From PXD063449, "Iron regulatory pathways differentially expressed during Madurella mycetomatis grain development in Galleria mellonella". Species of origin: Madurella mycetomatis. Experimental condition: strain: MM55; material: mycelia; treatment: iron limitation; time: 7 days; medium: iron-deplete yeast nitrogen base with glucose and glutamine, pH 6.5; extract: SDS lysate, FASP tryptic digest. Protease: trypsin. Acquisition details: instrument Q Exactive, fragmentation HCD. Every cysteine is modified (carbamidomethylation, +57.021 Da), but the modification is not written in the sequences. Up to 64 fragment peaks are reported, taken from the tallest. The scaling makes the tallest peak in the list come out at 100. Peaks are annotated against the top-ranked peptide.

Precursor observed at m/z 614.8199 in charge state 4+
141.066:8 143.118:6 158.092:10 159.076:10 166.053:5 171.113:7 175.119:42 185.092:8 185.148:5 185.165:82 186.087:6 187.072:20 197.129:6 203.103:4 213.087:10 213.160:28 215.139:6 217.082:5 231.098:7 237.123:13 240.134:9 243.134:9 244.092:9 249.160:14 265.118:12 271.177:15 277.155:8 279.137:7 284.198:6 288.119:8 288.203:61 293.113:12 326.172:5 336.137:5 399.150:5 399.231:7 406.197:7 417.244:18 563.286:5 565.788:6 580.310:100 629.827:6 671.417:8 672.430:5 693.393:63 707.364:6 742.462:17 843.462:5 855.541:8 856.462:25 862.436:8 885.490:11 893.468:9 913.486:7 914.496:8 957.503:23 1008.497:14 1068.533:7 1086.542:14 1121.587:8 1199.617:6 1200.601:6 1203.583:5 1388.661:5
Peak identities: 175.119: y1+ | 288.203: y2+ | 417.244: y3+ | 580.310: y4+ | 693.393: y5+ | 856.462: y6+ | 957.503: y7+ | 1086.542: y8+ | 1199.617: y9+ | 213.160: b2+ | 284.198: b3+ | 158.092: y1-NH3+ | 271.177: y2-NH3+ | 563.286: y4-NH3+ | 1068.533: y8-H2O+ | 185.165: a2+ | 143.118: int. VA-CO | 159.076: int. AD-CO | 171.113: int. VA | 187.072: int. AD | 203.103: int. TE-CO | 213.087: int. TE-H2O | 215.139: int. EL-CO | 217.082: int. DT | 231.098: int. TE | 237.123: int. TY-CO | 243.134: int. EL | 244.092: int. NE | 249.160: int. YI-CO | 265.118: int. TY | 277.155: int. YI | 288.119: int. ADT | 293.113: int. YE | 406.197: int. IYE
Best hit: LVADTEEKKNELETYIYELR
How sure: confident, 99%
Other possibilities: none
Chemical formula: C109H174N26O38; Calculated monoisotopic mass: 2455.2482 Da; Error: +0.9 ppm; Backbone bonds with an ion: 11 of 19; Stretches of unproven order: L1-V2, D4-E11